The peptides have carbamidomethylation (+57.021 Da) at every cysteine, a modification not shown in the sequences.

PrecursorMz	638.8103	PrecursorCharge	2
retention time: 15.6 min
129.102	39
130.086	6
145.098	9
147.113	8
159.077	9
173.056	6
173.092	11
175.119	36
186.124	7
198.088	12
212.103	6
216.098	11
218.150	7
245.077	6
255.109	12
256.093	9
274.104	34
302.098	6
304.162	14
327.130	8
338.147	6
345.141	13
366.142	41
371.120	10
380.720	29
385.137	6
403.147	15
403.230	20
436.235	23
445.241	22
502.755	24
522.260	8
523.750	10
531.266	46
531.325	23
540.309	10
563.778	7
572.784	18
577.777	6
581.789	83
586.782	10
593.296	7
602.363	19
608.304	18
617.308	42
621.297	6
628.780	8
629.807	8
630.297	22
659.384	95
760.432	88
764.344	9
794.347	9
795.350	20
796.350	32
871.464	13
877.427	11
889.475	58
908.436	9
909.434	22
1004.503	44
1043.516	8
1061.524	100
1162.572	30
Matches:
  [Carbamyl]-ATGDETGAKVER (almost certain)
Chemical formula: C50H85N17O22 | Theoretical neutral mass: 1275.6055 Da | Mass error: +0.4 ppm | Matched intensity: 70% | Cleavages seen: 11 of 11 | Residues the ladder does not order: none
Peak assignments: [(1061.524, "y10"), (659.384, "y6"), (760.432, "y7"), (581.789, "y11²⁺"), (889.475, "y8"), (531.266, "y10²⁺"), (1004.503, "y9"), (175.119, "y1"), (274.104, "int. TGD"), (1162.572, "y11"), (380.720, "y7²⁺"), (502.755, "y9²⁺"), (436.235, "y8-H2O²⁺"), (531.325, "y4"), (445.241, "y8²⁺"), (630.297, "p-NH3²⁺"), (403.230, "y3"), (602.363, "y5"), (572.784, "y11-H2O²⁺"), (403.147, "int. TGDE"), (304.162, "y2"), (871.464, "y8-H2O"), (255.109, "b3-H2O"), (198.088, "b2-H2O"), (216.098, "b2"), (256.093, "int. TGD-H2O"), (159.077, "int. TG"), (629.807, "p-H2O²⁺"), (522.260, "y10-H2O²⁺"), (1043.516, "y10-H2O"), (173.056, "int. GD"), (302.098, "int. GDE"), (245.077, "int. DE")]

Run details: Sample from Homo sapiens. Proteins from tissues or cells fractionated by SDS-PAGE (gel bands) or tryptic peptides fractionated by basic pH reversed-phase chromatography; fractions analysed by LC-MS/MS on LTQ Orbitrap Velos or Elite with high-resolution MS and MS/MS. Sample conditions: clinical group: histologically normal; time: adult; material: natural killer cells; extract: basic reversed-phase peptide fractionation; method: basic reversed-phase fractionation, LTQ Orbitrap Elite; fraction: 05. Enzyme used for proteolysis: trypsin. Ions fragmented via HCD.